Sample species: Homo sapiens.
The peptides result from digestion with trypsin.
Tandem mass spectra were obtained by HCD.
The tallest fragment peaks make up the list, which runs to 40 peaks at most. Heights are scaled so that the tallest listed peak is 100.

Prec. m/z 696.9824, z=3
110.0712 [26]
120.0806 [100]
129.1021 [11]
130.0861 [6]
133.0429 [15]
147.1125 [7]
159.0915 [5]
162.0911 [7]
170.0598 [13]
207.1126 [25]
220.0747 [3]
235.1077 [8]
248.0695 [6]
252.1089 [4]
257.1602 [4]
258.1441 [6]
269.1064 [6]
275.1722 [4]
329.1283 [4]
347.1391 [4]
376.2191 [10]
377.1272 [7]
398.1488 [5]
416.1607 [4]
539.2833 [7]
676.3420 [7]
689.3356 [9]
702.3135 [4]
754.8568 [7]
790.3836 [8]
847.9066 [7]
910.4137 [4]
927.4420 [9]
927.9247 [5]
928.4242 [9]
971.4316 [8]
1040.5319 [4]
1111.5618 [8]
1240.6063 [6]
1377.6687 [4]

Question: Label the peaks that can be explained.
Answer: 147.11 [y1], 275.17 [y2], 376.22 [y3], 539.28 [y4], 676.34 [y5], 790.38 [y6], 927.44 [y7], 1040.53 [y8], 1111.56 [y9], 1240.61 [y10], 1377.67 [y11], 689.34 [y11++], 754.86 [y12++], 847.91 [y14++], 927.92 [y15++], 971.43 [y16++], 235.11 [b2], 129.10 [y1-H2O], 130.09 [y1-NH3], 257.16 [y2-H2O], 258.14 [y2-NH3], 910.41 [y7-NH3], 377.13 [b3-H2O], 207.11 [a2], 220.07 [SC[Carbamidomethyl]-CO internal], 248.07 [SC[Carbamidomethyl] internal], 252.11 [HN internal], 269.11 [MH internal], 329.13 [C[Carbamidomethyl]SV-H2O internal], 347.14 [C[Carbamidomethyl]SV internal], 398.15 [MHE internal], 110.07 [immonium H], 120.08 [immonium F], 133.04 [immonium C(cam)], 928.42 [y15++ 13C]

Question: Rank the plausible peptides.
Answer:
- FSC[Carbamidomethyl]SVMHEALHNHYTQK (0.99)